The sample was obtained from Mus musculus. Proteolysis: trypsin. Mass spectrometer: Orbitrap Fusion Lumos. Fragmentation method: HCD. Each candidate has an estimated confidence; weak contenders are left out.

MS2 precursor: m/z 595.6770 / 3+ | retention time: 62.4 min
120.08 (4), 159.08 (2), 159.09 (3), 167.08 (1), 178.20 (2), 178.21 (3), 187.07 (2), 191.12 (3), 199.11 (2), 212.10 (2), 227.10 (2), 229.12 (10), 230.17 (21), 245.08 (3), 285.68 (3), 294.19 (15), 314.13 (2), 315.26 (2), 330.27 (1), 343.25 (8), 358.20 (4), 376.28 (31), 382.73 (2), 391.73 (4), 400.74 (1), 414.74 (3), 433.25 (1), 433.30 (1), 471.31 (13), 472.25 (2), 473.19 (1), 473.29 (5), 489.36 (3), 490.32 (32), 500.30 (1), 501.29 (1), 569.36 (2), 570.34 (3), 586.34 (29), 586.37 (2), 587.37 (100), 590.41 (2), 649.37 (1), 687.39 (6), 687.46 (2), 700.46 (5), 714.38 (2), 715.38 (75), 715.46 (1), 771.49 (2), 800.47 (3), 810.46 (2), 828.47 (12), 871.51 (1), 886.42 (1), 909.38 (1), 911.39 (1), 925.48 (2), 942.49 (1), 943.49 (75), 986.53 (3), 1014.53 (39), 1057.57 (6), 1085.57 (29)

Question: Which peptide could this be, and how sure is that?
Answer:
* (tmt)-LQDEIDAALPNK(tmt), 0.99

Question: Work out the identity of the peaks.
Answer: 376.28 -> y1 +K(tmt); 490.32 -> y2 +N; 587.37 -> y3 +P; 294.19 -> y3++; 700.46 -> y4 +L; 771.49 -> y5 +A; 343.25 -> b1 +(tmt)-L; 471.31 -> b2 +Q; 586.34 -> b3 +D; 715.38 -> b4 +E; 828.47 -> b5 +I; 943.49 -> b6 +D; 1014.53 -> b7 +A; 1085.57 -> b8 +A; 473.29 -> y2-NH3; 569.36 -> y3-H2O; 570.34 -> y3-NH3; 285.68 -> y3-NH3++; 810.46 -> b5-H2O; 925.48 -> b6-H2O; 315.26 -> a1; 687.39 -> a4; 800.47 -> a5; 986.53 -> a7; 1057.57 -> a8; 159.08 -> int(DA-CO); 187.07 -> int(DA); 212.10 -> int(PN); 229.12 -> int(ID); 245.08 -> int(DE); 473.19 -> int(DEID); 230.17 -> intact tag

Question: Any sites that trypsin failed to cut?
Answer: No missed sites.